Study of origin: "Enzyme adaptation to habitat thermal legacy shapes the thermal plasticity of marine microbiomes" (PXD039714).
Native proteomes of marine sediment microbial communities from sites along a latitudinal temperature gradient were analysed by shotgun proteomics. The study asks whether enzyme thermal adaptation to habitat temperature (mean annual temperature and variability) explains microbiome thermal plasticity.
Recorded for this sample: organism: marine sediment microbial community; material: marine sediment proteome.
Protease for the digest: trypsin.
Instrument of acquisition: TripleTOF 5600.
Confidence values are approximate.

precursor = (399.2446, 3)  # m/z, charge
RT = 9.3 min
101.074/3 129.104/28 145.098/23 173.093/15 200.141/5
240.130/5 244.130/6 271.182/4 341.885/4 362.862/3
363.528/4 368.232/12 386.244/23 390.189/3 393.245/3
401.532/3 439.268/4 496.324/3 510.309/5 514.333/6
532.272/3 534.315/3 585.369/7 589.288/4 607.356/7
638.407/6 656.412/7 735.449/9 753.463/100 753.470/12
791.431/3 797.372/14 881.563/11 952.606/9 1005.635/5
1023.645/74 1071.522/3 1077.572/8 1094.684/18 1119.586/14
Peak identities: 129.10 (y1-H2O), 145.10 (y3^2+), 173.09 (b2), 200.14 (y2-H2O), 244.13 (b3), 341.89 (y11^3+), 368.23 (y4-H2O), 386.24 (y4), 393.25 (p-H2O^3+), 514.33 (y5), 585.37 (y6), 656.41 (y7), 753.46 (y8), 881.56 (y9), 952.61 (y10), 1023.65 (y11), 1094.68 (y12)
Candidates: {"TAAAKPAAKPAAK": "moderate", "ATAAKPAAKPAAK": "very low"}
Measured neutral mass: 1194.712 Da